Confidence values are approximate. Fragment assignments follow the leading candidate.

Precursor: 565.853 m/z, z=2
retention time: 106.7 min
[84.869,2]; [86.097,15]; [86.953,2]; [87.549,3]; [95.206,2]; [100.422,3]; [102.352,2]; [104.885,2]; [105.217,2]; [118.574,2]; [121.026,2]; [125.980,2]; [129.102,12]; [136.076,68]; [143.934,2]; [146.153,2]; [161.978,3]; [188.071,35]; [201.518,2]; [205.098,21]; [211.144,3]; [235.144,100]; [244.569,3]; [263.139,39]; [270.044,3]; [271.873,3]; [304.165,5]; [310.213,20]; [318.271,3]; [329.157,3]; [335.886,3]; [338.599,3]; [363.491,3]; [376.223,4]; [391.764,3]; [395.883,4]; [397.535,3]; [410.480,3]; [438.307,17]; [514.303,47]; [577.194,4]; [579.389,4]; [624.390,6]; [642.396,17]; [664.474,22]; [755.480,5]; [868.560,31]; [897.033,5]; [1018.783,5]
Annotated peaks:
  235.144 a2
  136.076 imm Y
  514.303 y4
  263.139 b2
  868.560 y7
  205.098 y1
  310.213 internal-PLV
  438.307 internal-KPLV
  642.396 y5
  86.097 imm L/I
  304.165 y2
  755.480 y6
  376.223 b3
  211.144 internal-PL
Proposed peptide: YVIIKPLVW (prob. 0.99)
Explained intensity: 71%
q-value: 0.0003
From protein: Serum amyloid P-component (APCS, P02743)
Protein positions: 214-222
Residues whose order the peaks leave open: Y1-V2, P6-L7

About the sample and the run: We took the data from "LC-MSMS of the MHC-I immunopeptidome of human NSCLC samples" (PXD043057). Material from Homo sapiens was analysed. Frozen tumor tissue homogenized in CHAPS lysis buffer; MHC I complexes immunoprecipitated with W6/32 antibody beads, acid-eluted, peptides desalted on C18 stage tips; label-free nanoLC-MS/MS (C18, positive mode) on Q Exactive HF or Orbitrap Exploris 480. Sample conditions: material: lung tumor tissue; clinical group: non-small cell lung carcinoma; extract: MHC class I immunoprecipitation (W6/32), eluted peptides. Protease digestion: not performed.